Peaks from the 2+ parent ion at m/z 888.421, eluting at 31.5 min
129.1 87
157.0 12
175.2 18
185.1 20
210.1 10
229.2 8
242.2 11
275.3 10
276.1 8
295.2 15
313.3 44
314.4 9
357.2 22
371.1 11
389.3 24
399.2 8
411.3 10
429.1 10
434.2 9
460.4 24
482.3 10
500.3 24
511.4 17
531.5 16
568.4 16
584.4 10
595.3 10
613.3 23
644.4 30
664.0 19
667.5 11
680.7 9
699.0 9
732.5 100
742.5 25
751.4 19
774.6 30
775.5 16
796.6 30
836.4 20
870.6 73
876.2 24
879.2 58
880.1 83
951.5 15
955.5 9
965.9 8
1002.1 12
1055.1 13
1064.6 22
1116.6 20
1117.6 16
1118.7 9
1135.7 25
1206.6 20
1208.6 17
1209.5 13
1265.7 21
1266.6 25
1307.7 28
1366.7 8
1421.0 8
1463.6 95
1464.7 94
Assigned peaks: 175.2 -> y1; 185.1 -> b2; 295.2 -> b3-H2O; 313.3 -> b3; 434.2 -> y4; 511.4 -> b5; 568.4 -> b6; 732.5 -> y14^2; 796.6 -> y15^2; 879.2 -> precursor-H2O^2; 1208.6 -> y11; 1209.5 -> y11 13C; 1265.7 -> y12; 1366.7 -> y13; 1463.6 -> y14; 1464.7 -> y14 13C
Ranked matches:
#1 (+26.02)-ASKPTGPSGSPWYGSDR	leaning
Neutral mass: 1774.827 Da

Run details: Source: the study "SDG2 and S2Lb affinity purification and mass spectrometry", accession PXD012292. The biological material was derived from Arabidopsis thaliana. Peptides were generated by digestion with trypsin. Instrument of acquisition: Orbitrap Fusion. MS2 resolution: low (0.5 m/z tolerance).